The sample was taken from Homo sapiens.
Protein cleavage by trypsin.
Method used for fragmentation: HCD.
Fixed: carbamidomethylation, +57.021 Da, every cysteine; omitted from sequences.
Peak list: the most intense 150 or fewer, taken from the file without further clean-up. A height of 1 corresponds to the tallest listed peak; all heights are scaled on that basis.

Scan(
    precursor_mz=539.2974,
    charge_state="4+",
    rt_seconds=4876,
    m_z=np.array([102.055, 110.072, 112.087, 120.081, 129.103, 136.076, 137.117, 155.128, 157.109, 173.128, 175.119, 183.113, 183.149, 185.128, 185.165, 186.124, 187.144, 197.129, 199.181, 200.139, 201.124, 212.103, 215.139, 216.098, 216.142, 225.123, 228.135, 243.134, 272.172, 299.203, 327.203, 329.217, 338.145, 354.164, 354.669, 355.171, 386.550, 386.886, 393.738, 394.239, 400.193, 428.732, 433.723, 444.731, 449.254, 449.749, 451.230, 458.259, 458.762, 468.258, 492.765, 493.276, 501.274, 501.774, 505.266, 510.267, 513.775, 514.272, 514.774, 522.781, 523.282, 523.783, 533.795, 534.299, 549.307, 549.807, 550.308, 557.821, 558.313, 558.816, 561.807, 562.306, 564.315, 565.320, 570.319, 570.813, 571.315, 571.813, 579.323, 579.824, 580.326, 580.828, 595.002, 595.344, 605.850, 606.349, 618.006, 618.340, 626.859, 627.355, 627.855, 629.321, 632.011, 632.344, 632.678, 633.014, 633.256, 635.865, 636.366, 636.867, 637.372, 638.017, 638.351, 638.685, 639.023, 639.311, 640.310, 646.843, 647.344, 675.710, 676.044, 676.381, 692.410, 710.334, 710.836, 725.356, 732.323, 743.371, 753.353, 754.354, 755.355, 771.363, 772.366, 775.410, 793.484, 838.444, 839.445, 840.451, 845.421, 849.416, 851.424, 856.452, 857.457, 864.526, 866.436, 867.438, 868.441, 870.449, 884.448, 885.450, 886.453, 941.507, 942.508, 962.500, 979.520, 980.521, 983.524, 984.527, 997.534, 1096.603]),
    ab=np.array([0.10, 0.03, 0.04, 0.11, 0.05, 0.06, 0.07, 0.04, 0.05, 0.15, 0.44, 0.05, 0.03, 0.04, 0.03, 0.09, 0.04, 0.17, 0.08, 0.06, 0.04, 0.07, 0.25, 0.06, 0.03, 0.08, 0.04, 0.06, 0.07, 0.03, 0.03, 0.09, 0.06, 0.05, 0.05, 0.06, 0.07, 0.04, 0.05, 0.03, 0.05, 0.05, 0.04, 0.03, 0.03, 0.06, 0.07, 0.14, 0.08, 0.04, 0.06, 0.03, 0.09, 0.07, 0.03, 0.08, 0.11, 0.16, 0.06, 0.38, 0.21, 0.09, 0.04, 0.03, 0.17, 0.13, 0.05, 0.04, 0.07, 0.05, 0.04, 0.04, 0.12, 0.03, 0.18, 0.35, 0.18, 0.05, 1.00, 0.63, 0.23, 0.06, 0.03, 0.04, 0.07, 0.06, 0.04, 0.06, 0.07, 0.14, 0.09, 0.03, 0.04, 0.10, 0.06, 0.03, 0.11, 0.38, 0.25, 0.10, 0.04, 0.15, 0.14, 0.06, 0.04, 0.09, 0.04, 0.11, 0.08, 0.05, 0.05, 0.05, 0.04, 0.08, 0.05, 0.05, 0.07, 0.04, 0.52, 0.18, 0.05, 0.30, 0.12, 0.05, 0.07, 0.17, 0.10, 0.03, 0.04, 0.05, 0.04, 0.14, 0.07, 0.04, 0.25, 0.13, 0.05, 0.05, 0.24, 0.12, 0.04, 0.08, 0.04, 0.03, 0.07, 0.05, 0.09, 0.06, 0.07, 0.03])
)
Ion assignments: 102.06 -> a1; 112.09 -> immonium R-NH3; 157.11 -> y1-H2O; 175.12 -> y1; 200.14 -> internal NL-CO; 215.14 -> a2; 216.14 -> a2 isotope; 225.12 -> b2-H2O; 228.14 -> internal NL; 243.13 -> b2; 329.22 -> y5(2+); 354.16 -> b3-H2O; 386.55 -> y9(3+); 386.89 -> y9(3+) isotope; 393.74 -> y6(2+); 394.24 -> y6(2+) isotope; 400.19 -> internal REN; 433.72 -> b7-H2O(2+); 449.25 -> y7-H2O(2+); 449.75 -> y7-NH3(2+); 458.26 -> y7(2+); 458.76 -> y7(2+) isotope; 510.27 -> b4-H2O; 513.78 -> y8-H2O(2+); 514.27 -> y8-NH3(2+); 514.77 -> y8-NH3(2+) isotope; 522.78 -> y8(2+); 523.28 -> y8(2+) isotope; 523.78 -> y8(2+) 2nd isotope; 570.32 -> y9-H2O(2+); 570.81 -> y9-NH3(2+); 571.32 -> y9-NH3(2+) isotope; 571.81 -> y9-NH3(2+) 2nd isotope; 579.32 -> y9(2+); 579.82 -> y9(2+) isotope; 580.33 -> y9(2+) 2nd isotope; 580.83 -> y9(2+) 3rd isotope; 595.00 -> y14(3+); 626.86 -> y10-H2O(2+); 627.36 -> y10-NH3(2+); 627.86 -> y10-NH3(2+) isotope; 635.87 -> y10(2+); 636.37 -> y10(2+) isotope; 636.87 -> y10(2+) 2nd isotope; 637.37 -> y10(2+) 3rd isotope; 638.02 -> y15(3+); 638.35 -> y15(3+) isotope; 638.69 -> y15(3+) 2nd isotope; 639.02 -> y15(3+) 3rd isotope; 639.31 -> b5-H2O; 640.31 -> b5-H2O isotope; 675.71 -> y16(3+); 676.04 -> y16(3+) isotope; 676.38 -> y16(3+) 2nd isotope; 692.41 -> y11(2+); 743.37 -> a6; 753.35 -> b6-H2O; 754.35 -> b6-H2O isotope; 755.36 -> b6-H2O 2nd isotope; 771.36 -> b6; 772.37 -> b6 isotope; 856.45 -> a7; 857.46 -> a7 isotope; 866.44 -> b7-H2O; 867.44 -> b7-H2O isotope; 868.44 -> b7-H2O 2nd isotope; 884.45 -> b7; 885.45 -> b7 isotope; 886.45 -> b7 2nd isotope; 979.52 -> b8-H2O; 980.52 -> b8-H2O isotope; 997.53 -> b8
Sequence: ELERENLLLEEELRGRR
Posterior probability: 0.99
Other contenders: none
Modifications: none; Chemical formula: C90H156N30O31; Monoisotopic mass: 2153.1553 Da; Precursor mass error: +2.4 ppm; Backbone bonds with an ion: 11 of 16; Protein match: Synemin (SYNM, O15061); Residues: 31-47; Order not shown by the fragments: R4-N6, L13-R16